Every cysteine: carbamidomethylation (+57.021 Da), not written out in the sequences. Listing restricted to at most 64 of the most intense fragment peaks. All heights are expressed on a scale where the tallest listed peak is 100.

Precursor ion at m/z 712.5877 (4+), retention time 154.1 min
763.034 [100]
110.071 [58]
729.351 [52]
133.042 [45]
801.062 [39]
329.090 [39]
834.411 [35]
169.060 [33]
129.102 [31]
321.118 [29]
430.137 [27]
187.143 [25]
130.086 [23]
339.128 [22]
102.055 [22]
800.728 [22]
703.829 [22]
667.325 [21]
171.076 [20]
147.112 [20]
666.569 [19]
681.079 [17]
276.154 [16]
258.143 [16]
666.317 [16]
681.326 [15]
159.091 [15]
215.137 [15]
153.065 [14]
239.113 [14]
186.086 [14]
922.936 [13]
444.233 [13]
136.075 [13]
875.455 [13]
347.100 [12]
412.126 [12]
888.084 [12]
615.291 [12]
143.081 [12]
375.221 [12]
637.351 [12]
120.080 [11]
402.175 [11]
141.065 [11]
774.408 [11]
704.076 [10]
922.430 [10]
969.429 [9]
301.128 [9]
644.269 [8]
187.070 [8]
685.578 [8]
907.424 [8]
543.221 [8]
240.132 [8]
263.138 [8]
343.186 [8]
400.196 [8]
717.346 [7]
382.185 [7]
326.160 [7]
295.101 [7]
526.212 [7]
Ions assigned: 147.112 (y1), 276.154 (y2), 375.221 (y3), 637.351 (y5), 774.408 (y6), 875.455 (y7), 717.346 (y13^2), 922.430 (y17^2), 615.291 (y17^3), 667.325 (y18^3), 729.351 (y19^3), 763.034 (y20^3), 800.728 (y21^3), 834.411 (y22^3), 187.070 (b2), 347.100 (b3), 129.102 (y1-H2O), 130.086 (y1-NH3), 258.143 (y2-H2O), 169.060 (b2-H2O), 329.090 (b3-H2O), 430.137 (b4-H2O), 543.221 (b5-H2O), 644.269 (b6-H2O), 102.055 (a1), 187.143 (int. TL-CO), 215.137 (int. TL), 239.113 (int. TH), 263.138 (int. YV), 301.128 (int. HY), 343.186 (int. WR), 400.196 (int. HYV), 402.175 (int. THY), 444.233 (int. TWR), 526.212 (int. PPTDD), 110.071 (H immonium), 133.042 (C(cam) immonium), 136.075 (Y immonium), 159.091 (W immonium), 801.062 (y21^3 iso1), 922.936 (y17^2 iso1)
Call: EGCTLTWRPPTDDGGSEITHYVVEK 0.99
Calculated mass: 2846.3181 Da; Error: +1.3 ppm; Share of listed intensity explained: 74%; Protein match: non-specific serine/threonine protein kinase (bma-unc-22, A0A0K0JSP5); Taxon: Brugia malayi; Neutral mass: 2846.322 Da; Residues the ladder does not order: E1-G2, P9-D12, D13-I18, Y21-V22

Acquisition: The specimen is from Brugia malayi. Recorded for this sample: material: whole worms; time: adult male; treatment: PNGase F deglycosylation in 18O water; extract: total tryptic peptides (no enrichment). Proteins were subjected to digestion with trypsin. Instrument for these spectra: Q Exactive.